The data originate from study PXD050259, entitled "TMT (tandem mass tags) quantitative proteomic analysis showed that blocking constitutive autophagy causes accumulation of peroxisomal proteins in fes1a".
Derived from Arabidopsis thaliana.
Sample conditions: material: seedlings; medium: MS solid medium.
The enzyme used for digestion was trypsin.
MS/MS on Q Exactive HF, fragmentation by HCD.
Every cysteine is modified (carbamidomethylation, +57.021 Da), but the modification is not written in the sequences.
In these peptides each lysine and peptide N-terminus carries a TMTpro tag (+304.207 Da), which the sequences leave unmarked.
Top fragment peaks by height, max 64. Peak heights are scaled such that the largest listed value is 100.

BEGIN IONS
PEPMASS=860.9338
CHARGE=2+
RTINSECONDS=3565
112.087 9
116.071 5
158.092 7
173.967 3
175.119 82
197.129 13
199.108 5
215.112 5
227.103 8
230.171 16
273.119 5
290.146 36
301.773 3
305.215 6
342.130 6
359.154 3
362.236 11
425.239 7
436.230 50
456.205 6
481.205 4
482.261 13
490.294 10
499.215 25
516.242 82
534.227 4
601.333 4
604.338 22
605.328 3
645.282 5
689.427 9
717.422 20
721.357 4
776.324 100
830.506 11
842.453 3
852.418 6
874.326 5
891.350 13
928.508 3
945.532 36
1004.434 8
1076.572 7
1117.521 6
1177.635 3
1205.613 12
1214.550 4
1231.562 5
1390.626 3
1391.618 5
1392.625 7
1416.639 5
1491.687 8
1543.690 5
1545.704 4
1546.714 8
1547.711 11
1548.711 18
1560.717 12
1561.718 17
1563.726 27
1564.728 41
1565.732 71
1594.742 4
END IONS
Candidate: GQNLLDMEPEDR
Probability correct: 90%
Competing matches: n/a
Molecular formula: C65[13C]7H118N18[15N]2O26S | Error: +6.3 ppm | Backbone bonds with an ion: 10 of 11 | Order not fixed by the main ion series: P9-E10
Fragment matches: y(6) (776.32), y(4) (516.24), y(1) (175.12), b(6) (945.53), y(2) (290.15), y(4)-NH3 (499.22), b(3) (604.34), b(4) (717.42), y(7) (891.35), b(8) (1205.61), b(5) (830.51), b(1) (362.24), b(2) (490.29), imm R-NH3 (112.09), a(4) (689.43), y(8) (1004.43), int. EP (227.10), y(1)-NH3 (158.09), b(7) (1076.57), cleaved tag (305.22), y(9) (1117.52), int. PED (342.13), parent-NH3++ (852.42), y(10) (1231.56), y(2)-NH3 (273.12), y(5) (645.28), int. EP-CO (199.11), y(7)-NH3 (874.33), b(6)-NH3 (928.51)